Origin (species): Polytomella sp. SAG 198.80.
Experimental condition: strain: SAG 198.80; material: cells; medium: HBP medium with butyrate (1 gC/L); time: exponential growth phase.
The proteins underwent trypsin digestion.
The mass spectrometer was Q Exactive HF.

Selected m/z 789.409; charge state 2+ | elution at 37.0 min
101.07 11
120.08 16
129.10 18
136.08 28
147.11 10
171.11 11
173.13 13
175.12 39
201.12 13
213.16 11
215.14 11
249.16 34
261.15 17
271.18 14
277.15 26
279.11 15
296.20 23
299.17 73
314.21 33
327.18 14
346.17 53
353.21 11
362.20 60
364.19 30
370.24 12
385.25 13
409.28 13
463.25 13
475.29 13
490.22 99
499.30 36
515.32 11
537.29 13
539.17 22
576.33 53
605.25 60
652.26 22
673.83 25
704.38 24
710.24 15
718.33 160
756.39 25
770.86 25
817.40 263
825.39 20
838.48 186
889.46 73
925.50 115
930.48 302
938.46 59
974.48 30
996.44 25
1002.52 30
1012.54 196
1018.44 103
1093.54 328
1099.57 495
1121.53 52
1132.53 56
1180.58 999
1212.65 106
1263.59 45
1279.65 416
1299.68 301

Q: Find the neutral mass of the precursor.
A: Neutral mass: 1576.803 Da; formula: (m/z − 1.00728) × 2.

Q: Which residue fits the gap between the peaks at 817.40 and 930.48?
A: Gap 113.08: leucine or isoleucine (L/I), residue mass 113.08.

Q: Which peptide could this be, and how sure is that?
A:
1) LGQVSYLVLDEADR - 99%

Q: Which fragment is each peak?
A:
175.12,y1
490.22,y4
605.25,y5
718.33,y6
817.40,y7
930.48,y8
1093.54,y9
1180.58,y10
1279.65,y11
171.11,b2
299.17,b3
271.18,a3
213.16,internal LV
249.16,internal YL-CO
277.15,internal YL
346.17,internal SYL-H2O
364.19,internal SYL
463.25,internal VSYL
101.07,imm(Q)
136.08,imm(Y)

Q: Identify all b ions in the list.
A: b2 and b3.

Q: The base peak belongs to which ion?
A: The ion observed at m/z 1180.58 is y10. It represents the last 10 residues (SYLVLDEADR), charge 1+.

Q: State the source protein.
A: RNA helicase (PPAR00522_LOCUS8497, A0A7S0YC64, Polytomella parva), residues 286 to 299.

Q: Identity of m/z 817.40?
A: Ion y7 is the peak at m/z 817.40: the last 7 residues (VLDEADR), charge 1+.